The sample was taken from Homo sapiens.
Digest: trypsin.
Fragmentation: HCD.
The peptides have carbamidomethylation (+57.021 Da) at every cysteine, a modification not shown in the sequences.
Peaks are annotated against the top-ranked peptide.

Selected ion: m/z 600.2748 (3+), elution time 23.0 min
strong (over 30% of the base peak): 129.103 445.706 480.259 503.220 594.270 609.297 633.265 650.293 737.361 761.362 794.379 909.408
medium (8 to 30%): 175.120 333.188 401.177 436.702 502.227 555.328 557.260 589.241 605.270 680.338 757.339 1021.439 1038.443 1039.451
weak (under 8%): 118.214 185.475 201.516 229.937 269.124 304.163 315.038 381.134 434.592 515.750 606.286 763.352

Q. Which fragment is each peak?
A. {"175.120": "y1", "333.188": "y3", "480.259": "y4", "609.297": "y5", "680.338": "y6", "737.361": "y7", "794.379": "y8", "909.408": "y9", "1038.443": "y10", "757.339": "y14++", "557.260": "y15+++", "401.177": "b3", "502.227": "b4", "633.265": "b5", "761.362": "b6", "445.706": "b7++", "503.220": "b8++", "1021.439": "y10-NH3", "269.124": "b2-NH3", "436.702": "b7-H2O++", "605.270": "a5", "594.270": "parent-H2O+++", "1039.451": "y10 M+1"}

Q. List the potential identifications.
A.
1. ERDTMKEDGGAEFSAR - 0.99